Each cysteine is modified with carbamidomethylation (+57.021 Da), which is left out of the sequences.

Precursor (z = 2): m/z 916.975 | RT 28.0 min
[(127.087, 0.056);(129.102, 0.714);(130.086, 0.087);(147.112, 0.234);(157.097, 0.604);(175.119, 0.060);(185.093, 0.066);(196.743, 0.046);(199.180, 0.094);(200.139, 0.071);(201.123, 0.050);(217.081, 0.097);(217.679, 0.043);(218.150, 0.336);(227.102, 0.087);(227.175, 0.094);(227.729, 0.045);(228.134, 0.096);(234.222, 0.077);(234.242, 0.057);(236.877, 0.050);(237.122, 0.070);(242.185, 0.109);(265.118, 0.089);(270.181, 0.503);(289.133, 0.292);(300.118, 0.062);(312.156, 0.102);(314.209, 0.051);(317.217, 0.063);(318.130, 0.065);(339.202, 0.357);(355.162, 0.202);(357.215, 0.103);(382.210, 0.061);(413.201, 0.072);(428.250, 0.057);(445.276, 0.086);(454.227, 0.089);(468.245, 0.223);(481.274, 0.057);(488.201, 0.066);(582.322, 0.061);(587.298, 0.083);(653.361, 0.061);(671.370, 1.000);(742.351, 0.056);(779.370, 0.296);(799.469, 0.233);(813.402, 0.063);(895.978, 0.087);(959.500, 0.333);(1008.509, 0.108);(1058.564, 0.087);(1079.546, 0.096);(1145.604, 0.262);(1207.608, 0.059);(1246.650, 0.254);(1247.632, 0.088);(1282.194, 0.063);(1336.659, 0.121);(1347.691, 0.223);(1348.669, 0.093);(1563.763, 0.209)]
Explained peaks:
147.112 → y1
218.150 → y2
317.217 → y3
445.276 → y4
671.370 → y6
799.469 → y7
959.500 → y8
1058.564 → y9
1145.604 → y10
1246.650 → y11
1347.691 → y12
1563.763 → y14
157.097 → b1
270.181 → b2
357.215 → b3
587.298 → b5
130.086 → y1-NH3
200.139 → y2-H2O
201.123 → y2-NH3
428.250 → y4-NH3
653.361 → y6-H2O
339.202 → b3-H2O
468.245 → b4-H2O
129.102 → a1
242.185 → a2
217.081 → internal SE
227.102 → internal PE
228.134 → internal QV
289.133 → internal CK
300.118 → internal SET-H2O
318.130 → internal SET
355.162 → internal PEQ
454.227 → internal PEQV
Best match: (carb)-LISETTSVCKPEQVAK [0.99]
Modified residues: carbamylation on the N-terminus | Molecular formula: C77H133N21O28S | Calculated mass: 1831.9350 Da | Bonds covered: 14 of 15 | Taxon: Homo sapiens | Residues whose order the peaks leave open: P11-E12

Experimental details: This one is from Homo sapiens. Sample details: material: lung tissue; clinical group: adjacent non-tumor lung; method: label-free LC-MS/MS, Q Exactive, basic reversed-phase fractionation; fraction: bRPLC fraction 11. Protease for the digest: trypsin. Fragment ions were generated by HCD.